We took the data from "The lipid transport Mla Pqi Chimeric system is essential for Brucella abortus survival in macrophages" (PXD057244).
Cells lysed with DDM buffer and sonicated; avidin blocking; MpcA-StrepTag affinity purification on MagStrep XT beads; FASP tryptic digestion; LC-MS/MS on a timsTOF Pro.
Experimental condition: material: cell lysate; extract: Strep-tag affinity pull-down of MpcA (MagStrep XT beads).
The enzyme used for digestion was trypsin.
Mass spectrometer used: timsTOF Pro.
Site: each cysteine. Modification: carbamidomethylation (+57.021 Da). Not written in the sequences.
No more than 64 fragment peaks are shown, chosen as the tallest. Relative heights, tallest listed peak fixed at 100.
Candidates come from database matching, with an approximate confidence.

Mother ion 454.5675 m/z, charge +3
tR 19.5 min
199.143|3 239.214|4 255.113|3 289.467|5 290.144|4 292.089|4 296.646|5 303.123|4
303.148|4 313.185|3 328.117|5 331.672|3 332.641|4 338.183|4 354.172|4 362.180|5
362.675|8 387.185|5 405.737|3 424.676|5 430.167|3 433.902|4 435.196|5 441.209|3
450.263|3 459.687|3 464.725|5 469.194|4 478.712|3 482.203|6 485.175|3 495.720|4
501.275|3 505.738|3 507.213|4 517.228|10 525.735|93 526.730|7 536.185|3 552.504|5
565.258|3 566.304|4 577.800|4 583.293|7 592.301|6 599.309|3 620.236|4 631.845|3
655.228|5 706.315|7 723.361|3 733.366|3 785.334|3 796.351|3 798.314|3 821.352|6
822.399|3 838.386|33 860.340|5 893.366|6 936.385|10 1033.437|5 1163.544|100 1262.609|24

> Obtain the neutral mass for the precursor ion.
The calculation (m/z − 1.00728) × 3 returns 1360.681 Da.

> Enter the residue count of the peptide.
Residues: 11.

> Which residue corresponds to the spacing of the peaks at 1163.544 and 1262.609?
Gap 99.065: valine (V), residue mass 99.068.

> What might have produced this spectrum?
VVLPDDDRNYR 99%

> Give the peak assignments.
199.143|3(b2) 239.214|4(n/a) 255.113|3(n/a) 289.467|5(n/a) 290.144|4(n/a) 292.089|4(n/a) 296.646|5(n/a) 303.123|4(n/a)
303.148|4(n/a) 313.185|3(n/a) 328.117|5(int PDD) 331.672|3(n/a) 332.641|4(n/a) 338.183|4(y2) 354.172|4(n/a) 362.180|5(y5^2+)
362.675|8(n/a) 387.185|5(n/a) 405.737|3(n/a) 424.676|5(n/a) 430.167|3(n/a) 433.902|4(n/a) 435.196|5(y3-17) 441.209|3(n/a)
450.263|3(n/a) 459.687|3(n/a) 464.725|5(n/a) 469.194|4(n/a) 478.712|3(n/a) 482.203|6(n/a) 485.175|3(n/a) 495.720|4(n/a)
501.275|3(n/a) 505.738|3(n/a) 507.213|4(n/a) 517.228|10(y8-17^2+) 525.735|93(y8^2+) 526.730|7(n/a) 536.185|3(n/a) 552.504|5(n/a)
565.258|3(n/a) 566.304|4(n/a) 577.800|4(n/a) 583.293|7(n/a) 592.301|6(n/a) 599.309|3(n/a) 620.236|4(n/a) 631.845|3(n/a)
655.228|5(n/a) 706.315|7(y5-17) 723.361|3(y5) 733.366|3(n/a) 785.334|3(n/a) 796.351|3(n/a) 798.314|3(n/a) 821.352|6(y6-17)
822.399|3(n/a) 838.386|33(y6) 860.340|5(n/a) 893.366|6(n/a) 936.385|10(y7-17) 1033.437|5(y8-17) 1163.544|100(y9) 1262.609|24(y10)

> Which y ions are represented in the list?
y2, y5, y6, y8, y9 and y10.

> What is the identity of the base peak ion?
The identity of the m/z 1163.544 peak is y9: the last 9 residues (LPDDDRNYR), charge 1+.